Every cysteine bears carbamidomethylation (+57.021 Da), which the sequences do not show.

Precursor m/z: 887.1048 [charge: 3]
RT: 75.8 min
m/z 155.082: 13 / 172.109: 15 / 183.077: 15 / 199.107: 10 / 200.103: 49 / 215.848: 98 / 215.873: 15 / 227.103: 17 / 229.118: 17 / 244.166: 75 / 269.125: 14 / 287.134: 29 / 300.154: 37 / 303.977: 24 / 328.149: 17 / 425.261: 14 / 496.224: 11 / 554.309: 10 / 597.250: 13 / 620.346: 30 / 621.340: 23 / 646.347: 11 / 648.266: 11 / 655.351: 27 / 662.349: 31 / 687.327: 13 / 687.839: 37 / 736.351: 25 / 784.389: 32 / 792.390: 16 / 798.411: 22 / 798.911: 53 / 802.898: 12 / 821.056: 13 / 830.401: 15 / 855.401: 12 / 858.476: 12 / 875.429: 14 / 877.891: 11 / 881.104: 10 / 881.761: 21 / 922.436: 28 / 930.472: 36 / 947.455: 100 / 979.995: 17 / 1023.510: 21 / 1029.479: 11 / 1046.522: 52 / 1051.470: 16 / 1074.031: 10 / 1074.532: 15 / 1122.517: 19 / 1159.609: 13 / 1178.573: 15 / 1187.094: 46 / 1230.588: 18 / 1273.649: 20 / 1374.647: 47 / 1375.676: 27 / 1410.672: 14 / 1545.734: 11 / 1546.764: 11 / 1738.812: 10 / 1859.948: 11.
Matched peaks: 425.261 [y3 +HLR], 554.309 [y4 +E], 655.351 [y5 +T], 784.389 [y6 +E], 947.455 [y7 +Y], 1046.522 [y8 +V], 1159.609 [y9 +L], 1273.649 [y10 +N], 830.401 [y14^2], 1859.948 [y16 +SL], 930.472 [y16^2], 979.995 [y17^2 +V], 1023.510 [y18^2 +S], 1074.031 [y19^2 +T], 1187.094 [y21^2 +PE], 1230.588 [y22^2 +S], 200.103 [b2 +QA], 287.134 [b3 +S], 736.351 [y12-17^2], 1178.573 [y21-17^2], 183.077 [b2-17], 269.125 [b3-18], 597.250 [b6-17], 172.109 [a2], 881.104 [prec-18^3], 199.107 [int(PE-28)], 227.103 [int(PE)], 328.149 [int(PET)], 1074.532 [y19^2 isotope]
Likeliest peptide: QASPETSVSLNGSQNLVYETEHLR
Confidence: 99%
Modified residues: none
Formula: C112H179N33O42
Theoretical neutral mass: 2658.2885 Da
Bond coverage: 15 of 23
Source protein: Golgin B1 (GOLGB1, A0AAA9SMB5)

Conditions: The sample was obtained from Bos taurus. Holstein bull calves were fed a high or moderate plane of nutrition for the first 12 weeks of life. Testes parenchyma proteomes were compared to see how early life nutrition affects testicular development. The sample: material: testes parenchyma. enzyme=trypsin. Measured on Q Exactive (HCD).